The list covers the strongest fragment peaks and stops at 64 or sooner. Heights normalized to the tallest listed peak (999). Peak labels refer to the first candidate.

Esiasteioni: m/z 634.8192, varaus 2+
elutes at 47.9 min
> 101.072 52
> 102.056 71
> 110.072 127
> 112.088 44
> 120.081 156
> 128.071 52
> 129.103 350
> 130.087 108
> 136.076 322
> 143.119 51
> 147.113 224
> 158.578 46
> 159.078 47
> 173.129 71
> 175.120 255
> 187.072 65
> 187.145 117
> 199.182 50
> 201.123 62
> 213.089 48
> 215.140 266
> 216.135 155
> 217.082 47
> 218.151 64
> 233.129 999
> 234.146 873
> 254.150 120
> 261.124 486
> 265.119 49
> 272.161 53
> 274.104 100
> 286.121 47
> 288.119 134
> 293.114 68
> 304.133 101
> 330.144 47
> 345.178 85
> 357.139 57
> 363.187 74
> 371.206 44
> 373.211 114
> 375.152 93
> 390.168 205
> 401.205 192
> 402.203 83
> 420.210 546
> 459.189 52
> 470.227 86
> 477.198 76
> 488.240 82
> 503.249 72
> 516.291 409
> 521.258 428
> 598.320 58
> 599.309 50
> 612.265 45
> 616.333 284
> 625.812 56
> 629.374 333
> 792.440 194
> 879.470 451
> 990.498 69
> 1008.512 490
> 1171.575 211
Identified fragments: imm. E 102.056, imm. R-NH3 112.088, imm. Y 136.076, y1 175.120, internal-ES 217.082, a2 233.129, b2 261.124, internal-YE-CO 265.119, internal-YE 293.114, y3-NH3 371.206, b3 390.168, b4-H2O 459.189, b4 477.198, y5 516.291, p-H2O(2+) 625.812, y6 629.374, y7 792.440, y8 879.470, y9-H2O 990.498, y9 1008.512, y10 1171.575
Matches:
* PYESYIGANVR | 0.99
Modifications: none
Formula: C57H85N15O18
Monoisotopic mass: 1267.6197 Da
Precursor error: +3.3 ppm
Share of listed intensity explained: 45%
Cleavages seen: 7 of 10
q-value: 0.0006
From protein: Vacuolar protein sorting-associated protein 26A (VPS26A, O75436)
Protein positions: 117-127
Stretches of unproven order: G7-V10

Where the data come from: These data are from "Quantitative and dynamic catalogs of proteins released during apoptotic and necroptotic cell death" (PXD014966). Sample from Homo sapiens. Proteins were digested with trypsin. Fragmented by HCD.